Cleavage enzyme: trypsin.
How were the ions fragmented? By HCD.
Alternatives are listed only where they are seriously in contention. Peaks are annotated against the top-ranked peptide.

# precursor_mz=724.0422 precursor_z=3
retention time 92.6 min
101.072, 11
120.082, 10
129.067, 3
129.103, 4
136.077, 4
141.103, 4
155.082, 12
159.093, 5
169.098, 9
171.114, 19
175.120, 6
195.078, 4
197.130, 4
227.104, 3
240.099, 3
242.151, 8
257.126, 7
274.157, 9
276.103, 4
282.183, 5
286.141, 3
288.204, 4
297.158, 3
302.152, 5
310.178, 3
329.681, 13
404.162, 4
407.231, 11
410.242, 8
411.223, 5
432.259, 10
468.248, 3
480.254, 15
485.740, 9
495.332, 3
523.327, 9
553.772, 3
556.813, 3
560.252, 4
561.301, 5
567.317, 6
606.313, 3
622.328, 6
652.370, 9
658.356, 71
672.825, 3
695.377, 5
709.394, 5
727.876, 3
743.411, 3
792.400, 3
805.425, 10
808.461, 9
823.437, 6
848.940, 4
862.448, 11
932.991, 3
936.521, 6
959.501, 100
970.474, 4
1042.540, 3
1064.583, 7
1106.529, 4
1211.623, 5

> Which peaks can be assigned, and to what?
101.072 is immonium Q | 120.082 is immonium F | 129.067 is internal GA | 141.103 is internal AP-CO | 155.082 is internal PG | 169.098 is internal AP | 171.114 is b2 | 175.120 is y1 | 227.104 is internal PE | 242.151 is b3 | 257.126 is internal QQ | 276.103 is internal QM[Oxidation] | 282.183 is internal PAL | 286.141 is internal EGV | 288.204 is y2 | 297.158 is internal GAPA | 302.152 is internal PGF | 329.681 is y6++ | 404.162 is internal QQM[Oxidation] | 410.242 is b5 | 432.259 is y4 | 468.248 is internal PALEG | 480.254 is y9++ | 495.332 is a6 | 523.327 is b6 | 553.772 is y10++ | 561.301 is y5 | 567.317 is internal PALEGV | 652.370 is b7 | 658.356 is y6 | 672.825 is y12-H2O++ | 709.394 is b8 | 805.425 is y7 | 808.461 is b9 | 862.448 is y8 | 936.521 is b10 | 959.501 is y9 | 1042.540 is y10-CH4SO | 1064.583 is b11 | 1106.529 is y10 | 1211.623 is b12

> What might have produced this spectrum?
LGAPALEGVQQM[Oxidation]PGFPEGSLR
Reliability: 0.99
Lower-ranked matches: none

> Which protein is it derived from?
Protein mab-21-like 4 (MAB21L4, Q08AI8), residues 209 to 229.

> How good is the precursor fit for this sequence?
The mass error is +7.3 ppm, as the calculated m/z is 724.0369.

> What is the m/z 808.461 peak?
The annotation at m/z 808.461 is b9, which stands for the first 9 residues (LGAPALEGV), charge 1+.